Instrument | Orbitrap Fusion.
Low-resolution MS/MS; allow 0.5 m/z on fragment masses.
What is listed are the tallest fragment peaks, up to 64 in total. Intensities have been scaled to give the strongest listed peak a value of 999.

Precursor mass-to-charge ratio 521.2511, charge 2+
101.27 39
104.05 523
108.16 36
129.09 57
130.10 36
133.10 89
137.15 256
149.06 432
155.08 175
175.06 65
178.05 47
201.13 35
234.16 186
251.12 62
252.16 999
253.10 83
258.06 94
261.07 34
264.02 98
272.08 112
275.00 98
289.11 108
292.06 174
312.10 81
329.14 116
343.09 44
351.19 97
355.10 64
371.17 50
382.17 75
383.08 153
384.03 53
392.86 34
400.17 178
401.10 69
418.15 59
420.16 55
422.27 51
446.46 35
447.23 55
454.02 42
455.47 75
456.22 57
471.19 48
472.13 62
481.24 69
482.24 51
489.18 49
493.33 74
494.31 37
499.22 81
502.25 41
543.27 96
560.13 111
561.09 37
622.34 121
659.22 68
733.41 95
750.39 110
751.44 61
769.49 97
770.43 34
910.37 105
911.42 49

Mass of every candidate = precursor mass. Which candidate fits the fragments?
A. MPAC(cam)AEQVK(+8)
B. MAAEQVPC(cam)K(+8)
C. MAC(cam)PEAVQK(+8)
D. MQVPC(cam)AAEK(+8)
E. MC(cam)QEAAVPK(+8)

MC(cam)QEAAVPK(+8), listed as E. Matching b and y ions: 5 for A, 4 for B, 6 for C, 5 for D and 12 for E.

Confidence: high, 99%
Peaks accounted for: y1+ at 155.08; y2+ at 252.16; y3+ at 351.19; y4+ at 422.27; y5+ at 493.33; y6+ at 622.34; y7+ at 750.39; y8+ at 910.37; b2+ at 292.06; b3+ at 420.16; y1-H2O+ at 137.15; y2-H2O+ at 234.16; y7-NH3+ at 733.41; b2-NH3+ at 275.00; a2+ at 264.02; y7+ M+1 at 751.44; y8+ M+1 at 911.42